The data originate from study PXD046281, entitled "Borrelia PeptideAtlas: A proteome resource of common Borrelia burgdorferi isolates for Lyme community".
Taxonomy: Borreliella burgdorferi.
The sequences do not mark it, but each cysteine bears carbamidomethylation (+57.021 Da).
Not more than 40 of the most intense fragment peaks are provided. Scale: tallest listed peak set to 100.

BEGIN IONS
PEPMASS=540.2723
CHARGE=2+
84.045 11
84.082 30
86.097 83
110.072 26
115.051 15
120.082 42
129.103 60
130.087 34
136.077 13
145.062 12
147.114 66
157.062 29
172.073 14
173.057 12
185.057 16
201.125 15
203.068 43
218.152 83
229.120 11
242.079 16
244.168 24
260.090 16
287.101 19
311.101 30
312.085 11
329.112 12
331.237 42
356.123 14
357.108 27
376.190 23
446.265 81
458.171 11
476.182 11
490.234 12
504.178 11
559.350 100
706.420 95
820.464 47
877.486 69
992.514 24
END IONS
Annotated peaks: 84.082 -> imm K-NH3; 86.097 -> imm L/I; 120.082 -> imm F; 129.103 -> y1-H2O; 130.087 -> y1-NH3; 145.062 -> int(N[+0.9840]G-CO); 147.114 -> y1; 172.073 -> int(GN); 173.057 -> int(N[+0.9840]G); 185.057 -> b2-H2O; 201.125 -> y2-NH3; 203.068 -> b2; 218.152 -> y2; 229.120 -> int(LD); 242.079 -> b3-H2O; 260.090 -> b3; 287.101 -> int(N[+0.9840]GN); 331.237 -> y3; 356.123 -> b4-H2O; 357.108 -> b4-NH3; 376.190 -> int(FLD); 446.265 -> y4; 490.234 -> int(NFLD); 504.178 -> b5-NH3; 559.350 -> y5; 706.420 -> y6; 820.464 -> y7; 877.486 -> y8; 992.514 -> y9
Proposed peptide: SN[+0.9840]GNFLDIAK
Conf.: near certain
Precursor error: +0.5 ppm | Share of listed intensity explained: 85% | Bond coverage: 9 of 9 | Neutral mass: 1078.530 Da | Residues whose order the peaks leave open: none